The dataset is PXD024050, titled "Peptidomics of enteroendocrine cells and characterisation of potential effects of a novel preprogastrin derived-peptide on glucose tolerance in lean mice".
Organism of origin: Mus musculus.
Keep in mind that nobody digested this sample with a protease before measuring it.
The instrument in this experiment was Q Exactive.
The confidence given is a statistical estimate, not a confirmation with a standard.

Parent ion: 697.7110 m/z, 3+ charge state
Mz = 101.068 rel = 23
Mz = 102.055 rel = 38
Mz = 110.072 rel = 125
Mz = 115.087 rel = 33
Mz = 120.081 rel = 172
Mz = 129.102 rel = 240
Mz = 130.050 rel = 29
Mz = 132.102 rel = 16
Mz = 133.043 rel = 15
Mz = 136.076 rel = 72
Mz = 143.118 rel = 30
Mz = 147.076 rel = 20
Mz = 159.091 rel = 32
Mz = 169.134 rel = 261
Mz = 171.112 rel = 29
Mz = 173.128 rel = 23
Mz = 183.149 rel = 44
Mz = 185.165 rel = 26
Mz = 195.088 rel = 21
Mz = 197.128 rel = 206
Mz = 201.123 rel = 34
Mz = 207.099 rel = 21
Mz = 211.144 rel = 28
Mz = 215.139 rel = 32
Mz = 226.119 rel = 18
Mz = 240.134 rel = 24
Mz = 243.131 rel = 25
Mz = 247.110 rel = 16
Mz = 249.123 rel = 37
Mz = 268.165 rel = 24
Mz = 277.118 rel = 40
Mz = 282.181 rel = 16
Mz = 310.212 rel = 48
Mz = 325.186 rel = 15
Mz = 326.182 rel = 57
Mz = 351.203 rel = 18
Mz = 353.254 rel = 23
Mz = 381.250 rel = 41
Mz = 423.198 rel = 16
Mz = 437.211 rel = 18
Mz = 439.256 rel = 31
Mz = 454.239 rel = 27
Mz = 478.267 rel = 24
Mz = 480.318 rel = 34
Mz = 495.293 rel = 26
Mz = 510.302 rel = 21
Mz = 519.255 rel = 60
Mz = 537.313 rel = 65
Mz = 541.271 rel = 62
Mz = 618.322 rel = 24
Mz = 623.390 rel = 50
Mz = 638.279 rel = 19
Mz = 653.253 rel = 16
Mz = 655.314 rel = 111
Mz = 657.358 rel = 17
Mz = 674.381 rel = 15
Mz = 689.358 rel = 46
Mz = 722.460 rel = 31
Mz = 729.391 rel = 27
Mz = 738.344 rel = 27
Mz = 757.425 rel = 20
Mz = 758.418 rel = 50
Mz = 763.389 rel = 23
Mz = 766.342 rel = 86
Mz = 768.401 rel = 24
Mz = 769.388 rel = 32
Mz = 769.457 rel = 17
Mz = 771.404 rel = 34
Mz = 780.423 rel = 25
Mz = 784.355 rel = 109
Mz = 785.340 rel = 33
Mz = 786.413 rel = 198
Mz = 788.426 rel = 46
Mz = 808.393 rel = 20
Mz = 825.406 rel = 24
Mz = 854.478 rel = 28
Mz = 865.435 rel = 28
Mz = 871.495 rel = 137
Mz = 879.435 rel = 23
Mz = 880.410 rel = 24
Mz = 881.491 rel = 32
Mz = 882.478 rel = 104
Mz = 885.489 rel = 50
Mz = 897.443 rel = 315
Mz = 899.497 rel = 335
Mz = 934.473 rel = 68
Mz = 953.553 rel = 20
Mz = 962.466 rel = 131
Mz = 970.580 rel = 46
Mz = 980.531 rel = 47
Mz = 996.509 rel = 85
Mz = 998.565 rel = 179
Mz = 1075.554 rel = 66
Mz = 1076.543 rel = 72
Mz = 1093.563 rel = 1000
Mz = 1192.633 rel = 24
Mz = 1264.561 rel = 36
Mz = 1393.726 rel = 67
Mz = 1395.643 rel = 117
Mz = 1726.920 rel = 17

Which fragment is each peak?
| m/z | ion |
|---|---|
| 1093.563 | y10 |
| 899.497 | b8 |
| 897.443 | y8 |
| 169.134 | int. VP-CO |
| 197.128 | int. VP |
| 786.413 | b7 |
| 998.565 | b9 |
| 120.081 | F immonium |
| 110.072 | H immonium |
| 655.314 | y6 |
| 784.355 | y7 |
| 882.478 | b8-NH3 |
| 766.342 | y7-H2O |
| 996.509 | y9 |
| 1076.543 | y10-NH3 |
| 1075.554 | y10-H2O |
| 541.271 | y5 |
| 519.255 | b4 |
| 326.182 | y3 |
| 758.418 | a7 |
| 310.212 | int. LVP |
| 183.149 | int. PL-CO |
| 381.250 | int. PLGL |
| 277.118 | b2 |
| 102.055 | E immonium |
| 249.123 | a2 |
| 480.318 | int. PLGLV |
| 215.139 | int. LE-CO |
| 881.491 | b8-H2O |
| 769.388 | b7-NH3 |
| 439.256 | int. PVLE |
| 143.118 | int. LG-CO |
| 171.112 | int. LG |
| 211.144 | int. PL |
| 454.239 | y4 |
| 729.391 | b6 |
| 243.131 | int. LE |
| 1192.633 | y11 |
| 268.165 | int. PLG |
| 768.401 | b7-H2O |
| 880.410 | y8-NH3 |
| 879.435 | y8-H2O |
| 195.088 | int. GH |
| 437.211 | y4-NH3 |
| 132.102 | y1 |
| 325.186 | int. NPL |

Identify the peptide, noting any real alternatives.
FEKNPLGLVPVLENSQGHL (99%)